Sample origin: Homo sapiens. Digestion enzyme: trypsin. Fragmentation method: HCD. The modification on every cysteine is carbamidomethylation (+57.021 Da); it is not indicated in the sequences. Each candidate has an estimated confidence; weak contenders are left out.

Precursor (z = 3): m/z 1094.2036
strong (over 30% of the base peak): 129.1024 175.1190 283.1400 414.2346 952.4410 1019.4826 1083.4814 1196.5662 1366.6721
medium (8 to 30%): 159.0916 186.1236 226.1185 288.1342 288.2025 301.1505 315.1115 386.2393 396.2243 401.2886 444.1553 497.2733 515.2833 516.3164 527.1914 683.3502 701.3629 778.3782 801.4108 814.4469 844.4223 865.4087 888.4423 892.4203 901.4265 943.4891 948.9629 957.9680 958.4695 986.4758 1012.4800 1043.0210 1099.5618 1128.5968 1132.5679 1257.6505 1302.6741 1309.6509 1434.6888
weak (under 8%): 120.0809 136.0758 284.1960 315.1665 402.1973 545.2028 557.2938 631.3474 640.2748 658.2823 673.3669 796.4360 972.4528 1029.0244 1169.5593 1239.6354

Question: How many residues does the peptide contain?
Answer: The peptide has 29 residues.

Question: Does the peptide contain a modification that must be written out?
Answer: Affirmative: oxidation on M24.

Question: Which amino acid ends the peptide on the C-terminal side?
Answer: That is arginine (R).

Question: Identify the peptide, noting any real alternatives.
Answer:
* GDKITWIEGKEPGCETIGLLMSSM(+15.99)DDLIR (confidence 99%)

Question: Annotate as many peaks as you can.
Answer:
159.0916	immonium W
175.1190	y1
186.1236	int GK
283.1400	b3-H2O
284.1960	int IGL
288.1342	int TW
288.2025	y2
301.1505	b3
315.1115	int PGC
315.1665	int EGK
386.2393	a4
396.2243	b4-H2O
401.2886	y3
414.2346	b4
444.1553	int EPGC
497.2733	b5-H2O
515.2833	b5
516.3164	y4
545.2028	int PGCET
631.3474	y5
658.2823	int PGCETI
673.3669	a6
683.3502	b6-H2O
701.3629	b6
778.3782	y6
796.4360	b7-H2O
801.4108	y7-CH4SO
814.4469	b7
865.4087	y7
888.4423	y8-CH4SO
892.4203	b16-H2O²⁺
901.4265	b16²⁺
943.4891	b8
948.9629	b17-H2O²⁺
952.4410	y8
957.9680	b17²⁺
958.4695	b17²⁺ M+1
986.4758	b18²⁺
1012.4800	y18²⁺
1019.4826	y9-CH4SO
1043.0210	b19²⁺
1083.4814	y9
1099.5618	b20²⁺
1128.5968	b10
1132.5679	y10-CH4SO
1169.5593	y21²⁺
1196.5662	y10
1239.6354	b11-H2O
1257.6505	b11
1302.6741	y12-CH4SO
1309.6509	y11
1366.6721	y12

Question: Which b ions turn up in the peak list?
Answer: b3, b4, b5, b6, b7, b8, b10, b11, b16, b17, b18, b19 and b20.